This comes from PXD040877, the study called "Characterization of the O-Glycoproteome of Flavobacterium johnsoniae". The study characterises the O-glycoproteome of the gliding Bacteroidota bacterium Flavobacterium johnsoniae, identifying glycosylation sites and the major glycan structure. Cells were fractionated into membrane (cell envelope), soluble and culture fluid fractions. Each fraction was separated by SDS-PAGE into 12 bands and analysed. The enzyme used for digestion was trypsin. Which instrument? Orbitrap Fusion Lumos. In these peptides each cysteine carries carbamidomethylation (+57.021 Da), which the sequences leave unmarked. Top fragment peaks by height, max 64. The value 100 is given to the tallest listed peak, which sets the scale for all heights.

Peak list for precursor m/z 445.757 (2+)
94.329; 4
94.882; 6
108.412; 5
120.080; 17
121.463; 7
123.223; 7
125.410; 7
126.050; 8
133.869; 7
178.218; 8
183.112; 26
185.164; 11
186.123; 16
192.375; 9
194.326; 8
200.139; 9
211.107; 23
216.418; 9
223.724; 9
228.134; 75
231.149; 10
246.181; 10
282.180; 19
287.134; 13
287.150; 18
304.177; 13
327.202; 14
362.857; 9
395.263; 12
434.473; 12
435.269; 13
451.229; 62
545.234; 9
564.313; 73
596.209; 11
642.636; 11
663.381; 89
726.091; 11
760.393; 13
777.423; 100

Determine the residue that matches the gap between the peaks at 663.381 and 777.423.
The gap amounts to 114.042; the matching residue is asparagine (N) at residue mass 114.043.

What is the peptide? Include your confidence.
INVIFRE
Est. probability: 98%

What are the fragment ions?
451.229 y3; 564.313 y4; 663.381 y5; 777.423 y6; 228.134 b2; 327.202 b3; 287.134 y2-17; 760.393 y6-17; 211.107 b2-17; 200.139 a2; 304.177 internal FR; 120.080 F immonium

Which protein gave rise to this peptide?
Anaerobic ribonucleoside-triphosphate reductase activating protein (Fjoh_4060, A5FCK6), residues 189 to 195.